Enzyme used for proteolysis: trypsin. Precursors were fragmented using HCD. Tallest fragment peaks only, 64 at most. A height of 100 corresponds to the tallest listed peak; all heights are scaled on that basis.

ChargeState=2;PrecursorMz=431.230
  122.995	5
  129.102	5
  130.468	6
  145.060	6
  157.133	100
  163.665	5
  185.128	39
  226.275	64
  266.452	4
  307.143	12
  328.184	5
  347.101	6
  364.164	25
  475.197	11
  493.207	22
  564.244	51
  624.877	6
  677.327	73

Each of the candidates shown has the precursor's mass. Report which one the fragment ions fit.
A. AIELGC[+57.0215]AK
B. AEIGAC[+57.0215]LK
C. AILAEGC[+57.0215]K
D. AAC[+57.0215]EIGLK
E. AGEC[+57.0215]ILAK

C: AILAEGC[+57.0215]K. Counting the matched b and y ions gives 2 for A, 0 for B, 6 for C, 0 for D and 0 for E.

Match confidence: 99%
Peak annotations: y(1)-H2O 129.10, a(2) 157.13, b(2) 185.13, y(2) 307.14, int. EGC[+57.0215] 347.10, y(3) 364.16, y(4)-H2O 475.20, y(4) 493.21, y(5) 564.24, y(6) 677.33